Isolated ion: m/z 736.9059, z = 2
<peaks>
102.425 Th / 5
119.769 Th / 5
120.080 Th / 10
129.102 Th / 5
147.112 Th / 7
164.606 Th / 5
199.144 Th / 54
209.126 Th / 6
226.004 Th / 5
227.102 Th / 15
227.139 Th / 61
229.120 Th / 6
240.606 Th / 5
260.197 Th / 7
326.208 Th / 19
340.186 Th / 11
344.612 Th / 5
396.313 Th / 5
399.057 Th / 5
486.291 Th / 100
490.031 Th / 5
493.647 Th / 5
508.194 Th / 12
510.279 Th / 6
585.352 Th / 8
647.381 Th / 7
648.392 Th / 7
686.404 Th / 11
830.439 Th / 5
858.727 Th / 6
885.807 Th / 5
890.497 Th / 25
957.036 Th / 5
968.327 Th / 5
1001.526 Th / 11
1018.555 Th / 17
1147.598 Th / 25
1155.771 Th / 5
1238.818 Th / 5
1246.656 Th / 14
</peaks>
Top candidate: [Acetyl]-ALVEQGFTVPEIK, 99%
Chemical formula: C68H109N15O21 | Calculated monoisotopic mass: 1471.7922 Da | Mass error: +3.4 ppm | Organism: Homo sapiens | Neutral mass: 1471.797 Da | Order taken from the database: A1-L2, G6-F7, T8-V9, P10-E11
Ions assigned:
mz,ion
147.112,y_1 +K
260.197,y_2 +I
486.291,y_4 +PE
686.404,y_6 +TV
890.497,y_8 +GF
1018.555,y_9 +Q
1147.598,y_10 +E
1246.656,y_11 +V
227.139,b_2 +[Acetyl]-AL
326.208,b_3 +V
129.102,y_1-H2O
1001.526,y_9-NH3
209.126,b_2-H2O
199.144,a_2
227.102,int. PE
229.120,int. VE
340.186,int. PEI
120.080,immonium F

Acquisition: Sample organism: Homo sapiens. Protease used: trypsin. Dissociation method: HCD.